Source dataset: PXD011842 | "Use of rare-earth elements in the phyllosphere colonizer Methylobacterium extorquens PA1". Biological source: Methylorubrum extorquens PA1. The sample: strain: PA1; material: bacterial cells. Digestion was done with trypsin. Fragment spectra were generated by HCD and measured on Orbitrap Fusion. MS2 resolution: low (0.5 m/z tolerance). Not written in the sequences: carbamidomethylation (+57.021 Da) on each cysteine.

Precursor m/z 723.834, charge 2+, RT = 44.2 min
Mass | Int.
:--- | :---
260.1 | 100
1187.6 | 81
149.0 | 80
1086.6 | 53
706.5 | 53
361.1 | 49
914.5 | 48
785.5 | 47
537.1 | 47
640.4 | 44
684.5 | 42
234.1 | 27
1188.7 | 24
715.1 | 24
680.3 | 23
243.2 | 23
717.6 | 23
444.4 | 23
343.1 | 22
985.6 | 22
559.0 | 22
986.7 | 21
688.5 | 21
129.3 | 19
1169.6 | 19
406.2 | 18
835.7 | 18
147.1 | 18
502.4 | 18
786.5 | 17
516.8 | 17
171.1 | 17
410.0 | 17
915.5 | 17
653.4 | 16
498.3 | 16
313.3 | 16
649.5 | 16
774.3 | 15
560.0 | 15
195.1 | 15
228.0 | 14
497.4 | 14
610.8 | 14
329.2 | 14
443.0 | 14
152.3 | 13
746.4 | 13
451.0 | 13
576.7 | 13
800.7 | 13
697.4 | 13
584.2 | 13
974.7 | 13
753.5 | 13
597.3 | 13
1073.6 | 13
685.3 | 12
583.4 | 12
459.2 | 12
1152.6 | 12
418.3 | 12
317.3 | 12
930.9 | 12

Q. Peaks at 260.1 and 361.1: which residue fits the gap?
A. Spacing 101.0 -> threonine (T), residue mass 101.0.

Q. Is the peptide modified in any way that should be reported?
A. Modifications to report: none.

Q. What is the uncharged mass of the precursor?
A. 1445.653 Da, from (m/z − 1.00728) × 2.

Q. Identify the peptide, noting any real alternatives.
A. MQTTAETFMATSK, probability 0.99

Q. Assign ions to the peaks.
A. 147.1 = y1, 234.1 = y2, 406.2 = y4, 537.1 = y5, 684.5 = y6, 785.5 = y7, 914.5 = y8, 985.6 = y9, 1086.6 = y10, 1187.6 = y11, 260.1 = b2, 361.1 = b3, 317.3 = y3-H2O, 1169.6 = y11-H2O, 243.2 = b2-NH3, 444.4 = b4-H2O, 746.4 = b7-NH3, 343.1 = b3-H2O or y6(2+), 715.1 = parent-H2O(2+), 685.3 = y6 iso1, 786.5 = y7 iso1, 915.5 = y8 iso1, 1188.7 = y11 iso1

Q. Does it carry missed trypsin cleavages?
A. Count: 0.

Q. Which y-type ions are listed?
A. y1, y2, y4, y5, y6, y7, y8, y9, y10 and y11.

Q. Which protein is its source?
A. Uncharacterized protein (BK022_23545, A0A1S1NVU5), residues 1 to 13.